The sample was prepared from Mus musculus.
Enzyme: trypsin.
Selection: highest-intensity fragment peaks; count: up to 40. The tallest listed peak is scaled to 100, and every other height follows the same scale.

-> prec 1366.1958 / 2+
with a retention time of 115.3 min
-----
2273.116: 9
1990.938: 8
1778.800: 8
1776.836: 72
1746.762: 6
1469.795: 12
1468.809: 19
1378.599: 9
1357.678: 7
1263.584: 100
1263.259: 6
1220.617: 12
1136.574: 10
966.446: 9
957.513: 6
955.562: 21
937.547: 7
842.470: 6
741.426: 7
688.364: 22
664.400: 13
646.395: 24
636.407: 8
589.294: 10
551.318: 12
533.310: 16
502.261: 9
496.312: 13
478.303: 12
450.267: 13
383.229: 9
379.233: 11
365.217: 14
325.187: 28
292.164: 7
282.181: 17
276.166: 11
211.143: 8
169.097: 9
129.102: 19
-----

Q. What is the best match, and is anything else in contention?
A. YKPAPLATLPSTLDPAEYDVSPETR
Confidence in the match: confident, 99%

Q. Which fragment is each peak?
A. 169.097 int. PA, 211.143 int. PL, 276.166 y2, 282.181 int. APL, 292.164 b2, 379.233 int. PAPL, 383.229 int. PLAT, 450.267 int. PAPLA, 496.312 int. PLATL, 502.261 y4, 551.318 int. PAPLAT, 589.294 y5, 688.364 y6, 741.426 b7, 842.470 b8, 937.547 b9-H2O, 955.562 b9, 966.446 y8, 1136.574 y21++, 1220.617 y23++, 1263.584 y11, 1357.678 precursor-NH3++, 1378.599 y12, 1468.809 b14, 1776.836 y16, 1990.938 y18

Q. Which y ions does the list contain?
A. y2, y4, y5, y6, y8, y11, y12, y16, y18, y21 and y23.